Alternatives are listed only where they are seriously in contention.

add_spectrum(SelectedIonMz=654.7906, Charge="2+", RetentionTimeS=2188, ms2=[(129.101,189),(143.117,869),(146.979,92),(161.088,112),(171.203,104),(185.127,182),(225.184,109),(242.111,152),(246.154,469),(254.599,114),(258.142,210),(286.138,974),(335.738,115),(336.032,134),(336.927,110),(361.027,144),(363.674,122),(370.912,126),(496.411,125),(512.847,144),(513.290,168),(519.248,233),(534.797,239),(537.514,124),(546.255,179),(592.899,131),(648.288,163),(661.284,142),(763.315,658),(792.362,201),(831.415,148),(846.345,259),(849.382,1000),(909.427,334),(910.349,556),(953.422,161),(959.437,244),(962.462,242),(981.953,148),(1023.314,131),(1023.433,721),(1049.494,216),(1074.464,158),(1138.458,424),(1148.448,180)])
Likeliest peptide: [Carbamidomethyl]-LDLM[Oxidation]DEGTDAR [likely]
Peak identities: 246.154 (y_2), 519.248 (y_5), 648.288 (y_6), 763.315 (y_7), 910.349 (y_8), 1023.433 (y_9), 1138.458 (y_10), 286.138 (b_2), 546.255 (b_4), 661.284 (b_5), 959.437 (y_9-64), 1074.464 (y_10-64), 143.117 (a_1), 258.142 (a_2)

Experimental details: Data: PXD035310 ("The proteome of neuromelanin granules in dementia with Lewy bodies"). The sample was sourced from Homo sapiens. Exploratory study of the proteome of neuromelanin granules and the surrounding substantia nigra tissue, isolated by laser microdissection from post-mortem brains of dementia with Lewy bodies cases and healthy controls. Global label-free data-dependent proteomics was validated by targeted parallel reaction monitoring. Digestion was done with trypsin. Acquisition details: instrument Orbitrap Fusion Lumos, fragmentation HCD.